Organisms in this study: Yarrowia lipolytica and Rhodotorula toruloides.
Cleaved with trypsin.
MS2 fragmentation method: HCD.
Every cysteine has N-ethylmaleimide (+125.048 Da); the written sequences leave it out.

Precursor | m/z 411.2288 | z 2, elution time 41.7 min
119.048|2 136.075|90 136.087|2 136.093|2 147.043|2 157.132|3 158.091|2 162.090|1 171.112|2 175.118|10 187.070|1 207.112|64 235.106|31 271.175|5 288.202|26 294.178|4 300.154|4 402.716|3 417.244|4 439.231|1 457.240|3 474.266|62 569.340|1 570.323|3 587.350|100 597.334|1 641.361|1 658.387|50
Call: YAIGELR [high, 99%]
Molecular formula: C37H60N10O11
Error: -1.5 ppm
Cleavages seen: 6 of 6
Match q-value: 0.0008
Neutral mass: 820.443 Da
Stretches of unproven order: none
Labelled peaks: 587.350 -> y5, 136.075 -> Imm-Y, 207.112 -> a2, 474.266 -> y4, 658.387 -> y6, 235.106 -> b2, 288.202 -> y2, 175.118 -> y1, 271.175 -> y2-NH3, 417.244 -> y3, 300.154 -> internal IGE, 294.178 -> y5(2+), 402.716 -> p-NH3(2+), 570.323 -> y5-NH3, 457.240 -> y4-NH3, 158.091 -> y1-NH3, 171.112 -> internal IG, 187.070 -> internal GE, 641.361 -> y6-NH3, 569.340 -> y5-H2O